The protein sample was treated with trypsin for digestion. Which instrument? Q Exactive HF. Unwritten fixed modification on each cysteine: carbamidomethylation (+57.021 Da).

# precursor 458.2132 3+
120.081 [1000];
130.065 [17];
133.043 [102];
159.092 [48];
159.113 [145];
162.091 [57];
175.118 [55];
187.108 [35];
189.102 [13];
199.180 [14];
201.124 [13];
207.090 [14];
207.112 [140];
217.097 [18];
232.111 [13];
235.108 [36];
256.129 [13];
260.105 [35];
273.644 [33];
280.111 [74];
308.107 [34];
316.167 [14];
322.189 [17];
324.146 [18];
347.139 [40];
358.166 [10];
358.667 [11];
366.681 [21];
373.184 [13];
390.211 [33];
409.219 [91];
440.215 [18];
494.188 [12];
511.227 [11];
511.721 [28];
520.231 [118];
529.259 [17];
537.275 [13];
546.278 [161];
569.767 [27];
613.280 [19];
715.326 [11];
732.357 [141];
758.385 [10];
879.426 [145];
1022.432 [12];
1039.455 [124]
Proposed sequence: FSVCFWHSFR
Confidence in the match: high
Runners-up: none close
Formula: C66H85N17O14S | Precursor mass error: -0.4 ppm | Matched intensity: 92% | Cleavages seen: 9 of 9 | Order taken from the database: none
Annotated peaks: immonium F (120.081), y4+ (546.278), internal SV-CO (159.113), y6+ (879.426), y5+ (732.357), a2+ (207.112), y7+ (1039.455), y7++ (520.231), immonium C(cam) (133.043), y3+ (409.219), internal CF-CO (280.111), y1+ (175.118), immonium W (159.092), internal SVC (347.139), b2+ (235.108), internal VC (260.105), internal SV (187.108), internal CF (308.107), y4++ (273.644), y7-NH3++ (511.721), y8++ (569.767), y5++ (366.681), y9++ (613.280), b2-H2O+ (217.097), y6++ (440.215), internal WH (324.146), y2+ (322.189), b3-H2O+ (316.167), internal VC-CO (232.111), internal CFW (494.188), y7-NH3+ (1022.432), y5-NH3+ (715.326), y7-H2O++ (511.227), y5-NH3++ (358.166)